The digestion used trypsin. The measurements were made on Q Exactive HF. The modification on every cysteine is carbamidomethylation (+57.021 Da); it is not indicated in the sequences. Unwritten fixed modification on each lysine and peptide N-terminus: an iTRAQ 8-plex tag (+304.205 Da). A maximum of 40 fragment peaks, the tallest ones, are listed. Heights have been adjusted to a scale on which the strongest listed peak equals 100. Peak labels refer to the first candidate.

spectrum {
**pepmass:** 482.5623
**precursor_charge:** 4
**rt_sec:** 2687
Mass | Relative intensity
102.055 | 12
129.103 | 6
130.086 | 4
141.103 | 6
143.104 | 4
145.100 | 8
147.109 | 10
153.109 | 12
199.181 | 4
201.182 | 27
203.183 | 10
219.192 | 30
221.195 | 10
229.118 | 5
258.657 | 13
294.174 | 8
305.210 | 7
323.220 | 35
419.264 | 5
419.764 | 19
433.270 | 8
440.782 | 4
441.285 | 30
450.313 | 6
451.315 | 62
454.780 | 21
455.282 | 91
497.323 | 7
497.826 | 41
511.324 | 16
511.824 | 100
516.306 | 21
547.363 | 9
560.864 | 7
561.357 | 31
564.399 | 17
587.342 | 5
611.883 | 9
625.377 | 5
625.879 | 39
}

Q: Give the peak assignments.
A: [(451.315, "y1 +K"), (564.399, "y2 +I"), (511.824, "b4++"), (561.357, "b5++ +V"), (625.879, "b6++ +E"), (455.282, "internal-VEII"), (102.055, "immonium E"), (305.210, "tag ion")]

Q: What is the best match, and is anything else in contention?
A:
1. VDAKVEIIK	95%

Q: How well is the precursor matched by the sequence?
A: Taking 482.5643 as the calculated m/z, the error equals -4.2 ppm.

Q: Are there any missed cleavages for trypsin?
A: 1 missed, following K4.

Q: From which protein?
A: Protein piccolo (PCLO, A0A452ED12), residues 3542 to 3550; number of other genes with the same peptide: 5.

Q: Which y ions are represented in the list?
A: y1 and y2.